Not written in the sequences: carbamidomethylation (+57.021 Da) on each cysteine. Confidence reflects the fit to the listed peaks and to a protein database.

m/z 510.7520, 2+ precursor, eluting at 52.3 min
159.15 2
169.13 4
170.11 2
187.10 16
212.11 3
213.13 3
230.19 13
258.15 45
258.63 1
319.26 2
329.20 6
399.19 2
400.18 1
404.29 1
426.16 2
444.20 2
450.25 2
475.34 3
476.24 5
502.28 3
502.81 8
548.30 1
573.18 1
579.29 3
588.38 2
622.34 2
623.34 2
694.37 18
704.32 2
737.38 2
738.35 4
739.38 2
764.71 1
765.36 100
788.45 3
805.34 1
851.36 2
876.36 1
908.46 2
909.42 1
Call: LGIDGATMDK
Assignment confidence: high
Modified residues: none
Chemical formula: C42H73N11O16S
Theoretical neutral mass: 1019.4957 Da
Bonds covered: 1 of 9
Source protein: Nucleoside-diphosphate kinase (AB1Y20_009877, A0AB34K7T1)
Protein positions: 317-326
Taxon: Prymnesium parvum
Observed mass: 1019.489 Da
Assigned peaks:
159.15 2 ?
169.13 4 ?
170.11 2 ?
187.10 16 ?
212.11 3 ?
213.13 3 ?
230.19 13 ?
258.15 45 ?
258.63 1 ?
319.26 2 ?
329.20 6 ?
399.19 2 ?
400.18 1 ?
404.29 1 ?
426.16 2 ?
444.20 2 ?
450.25 2 ?
475.34 3 ?
476.24 5 y4-18
502.28 3 ?
502.81 8 ?
548.30 1 ?
573.18 1 ?
579.29 3 ?
588.38 2 ?
622.34 2 ?
623.34 2 ?
694.37 18 ?
704.32 2 ?
737.38 2 y7
738.35 4 ?
739.38 2 ?
764.71 1 ?
765.36 100 ?
788.45 3 ?
805.34 1 ?
851.36 2 ?
876.36 1 ?
908.46 2 ?
909.42 1 ?

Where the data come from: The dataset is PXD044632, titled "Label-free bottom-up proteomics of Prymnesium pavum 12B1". The biological source of the sample is Prymnesium parvum. Enzymatic digestion was performed using trypsin. Fragmentation was carried out by CID, with Orbitrap Fusion as the instrument. Fragment masses are of low resolution, good to about 0.5 m/z.